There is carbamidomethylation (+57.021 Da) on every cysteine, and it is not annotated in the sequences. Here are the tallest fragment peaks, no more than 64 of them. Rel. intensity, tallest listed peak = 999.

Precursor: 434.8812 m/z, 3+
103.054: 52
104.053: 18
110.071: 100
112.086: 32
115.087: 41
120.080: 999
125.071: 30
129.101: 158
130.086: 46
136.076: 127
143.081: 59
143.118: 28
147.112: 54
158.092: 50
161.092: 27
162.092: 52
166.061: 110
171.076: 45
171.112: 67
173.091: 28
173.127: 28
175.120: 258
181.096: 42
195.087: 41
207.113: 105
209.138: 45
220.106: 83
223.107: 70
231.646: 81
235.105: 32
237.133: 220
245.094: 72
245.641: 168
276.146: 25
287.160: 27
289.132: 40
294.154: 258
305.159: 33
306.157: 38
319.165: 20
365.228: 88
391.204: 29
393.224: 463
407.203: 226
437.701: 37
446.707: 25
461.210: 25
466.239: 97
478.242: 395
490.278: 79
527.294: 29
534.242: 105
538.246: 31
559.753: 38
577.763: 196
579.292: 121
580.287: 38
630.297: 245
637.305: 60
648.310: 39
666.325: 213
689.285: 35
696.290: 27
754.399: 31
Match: VHGVPM(+15.99)STATMR, probability 0.99
Mods: oxidation on M6 | Elemental formula: C53H91N17O17S2 | Theoretical neutral mass: 1301.6220 Da | Mass error: -0.2 ppm | Intensity explained: 49% | Bonds covered: 10 of 11 | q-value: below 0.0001 | Neutral mass: 1301.622 Da | Order not shown by the fragments: V1-H2
What each peak is:
104.05  imm(M)
110.07  imm(H)
112.09  imm(R-NH3)
158.09  y1-NH3
173.09  int. TA
175.12  y1
195.09  int. HG
209.14  a2
237.13  b2
245.09  int. PM(+15.99)
245.64  b5²⁺
276.15  b3-H2O
289.13  y2-NH3
294.15  b3
306.16  y2
319.17  b6²⁺
365.23  a4
391.20  int. HGVP
393.22  b4
407.20  y3
446.71  y8-H2O²⁺
461.21  y4-NH3
478.24  y4
490.28  b5
579.29  y5
637.31  b6
648.31  y6-H2O
666.33  y6

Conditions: The sample originates from Arabidopsis thaliana. Enzyme: trypsin. The measurements were made on Q Exactive Plus.